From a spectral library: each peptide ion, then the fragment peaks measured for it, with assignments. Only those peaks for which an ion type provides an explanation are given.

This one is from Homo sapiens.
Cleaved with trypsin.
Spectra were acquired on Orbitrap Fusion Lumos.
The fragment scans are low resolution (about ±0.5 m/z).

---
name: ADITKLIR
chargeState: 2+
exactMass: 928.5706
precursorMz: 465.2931
data:
  158.0: 4  # y(1)-NH3+
  159.0: 15  # a(2)+
  175.1: 38  # y(1)+
  187.0: 7  # b(2)+
  270.1: 40  # y(2)-H2O+
  282.1: 2  # b(3)-H2O+
  288.1: 13  # y(2)+
  300.1: 5  # b(3)+
  529.2: 73  # y(4)+ or b(5)+
  625.3: 3  # b(6)-NH3+
  642.3: 100  # b(6)+
  643.3: 47  # b(6)+ iso1
Certainty: 98%